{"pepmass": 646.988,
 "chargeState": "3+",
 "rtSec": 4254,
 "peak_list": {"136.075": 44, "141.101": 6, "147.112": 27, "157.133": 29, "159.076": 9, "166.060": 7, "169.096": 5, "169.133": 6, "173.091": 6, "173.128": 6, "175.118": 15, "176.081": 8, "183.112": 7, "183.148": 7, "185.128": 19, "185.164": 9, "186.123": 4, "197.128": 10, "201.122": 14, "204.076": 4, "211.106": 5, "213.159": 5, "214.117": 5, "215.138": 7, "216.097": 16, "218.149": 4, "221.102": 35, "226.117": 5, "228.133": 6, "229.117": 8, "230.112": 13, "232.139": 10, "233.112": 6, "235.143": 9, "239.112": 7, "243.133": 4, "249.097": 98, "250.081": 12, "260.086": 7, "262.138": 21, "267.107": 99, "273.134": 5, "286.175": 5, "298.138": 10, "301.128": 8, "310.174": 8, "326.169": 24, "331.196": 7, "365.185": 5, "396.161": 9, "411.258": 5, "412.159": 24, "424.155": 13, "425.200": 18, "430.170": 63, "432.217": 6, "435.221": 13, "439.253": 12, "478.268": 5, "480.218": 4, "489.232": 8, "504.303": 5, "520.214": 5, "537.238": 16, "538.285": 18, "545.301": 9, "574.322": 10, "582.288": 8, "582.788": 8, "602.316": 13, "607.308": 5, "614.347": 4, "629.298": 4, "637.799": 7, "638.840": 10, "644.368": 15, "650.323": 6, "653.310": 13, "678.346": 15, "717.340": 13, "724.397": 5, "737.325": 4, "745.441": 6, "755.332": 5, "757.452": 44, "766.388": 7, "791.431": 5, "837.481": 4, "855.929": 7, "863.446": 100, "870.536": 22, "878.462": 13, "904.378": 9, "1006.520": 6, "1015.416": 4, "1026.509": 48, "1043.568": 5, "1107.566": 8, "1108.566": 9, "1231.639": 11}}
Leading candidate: VQQYKEHYPLDLYDK (almost certain)
Modifications: none; Elemental formula: C90H131N21O27; Explained intensity: 35%; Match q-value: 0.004; Protein match: 2-oxoisovalerate dehydrogenase subunit alpha (BCKDHA, A0A671XLX9); Location: 432-446; Neutral mass: 1937.942 Da; Specificity: one end was not made by the enzyme
Fragment assignments: [(147.112, "y1 +K"), (262.138, "y2 +D"), (425.200, "y3 +Y"), (538.285, "y4 +L"), (653.310, "y5 +D"), (766.388, "y6 +L"), (863.446, "y7 +P"), (1026.509, "y8 +Y"), (582.288, "y9^2 +H"), (228.133, "b2 +VQ"), (637.799, "y10-H2O^2"), (211.106, "b2-NH3"), (326.169, "PLD internal"), (412.159, "EHY-H2O internal"), (430.170, "EHY internal"), (439.253, "PLDL internal"), (489.232, "YPLD internal"), (602.316, "PLDLY internal"), (717.340, "PLDLYD internal"), (136.075, "imm Y"), (582.788, "y9^2 iso1")]

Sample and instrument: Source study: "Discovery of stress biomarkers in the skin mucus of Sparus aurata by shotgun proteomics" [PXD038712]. The sample originates from Sparus aurata. Recorded for this sample: material: skin mucus; treatment: hypoxia. The protein sample was treated with trypsin for digestion. The mass spectrometer used for acquisition was Q Exactive.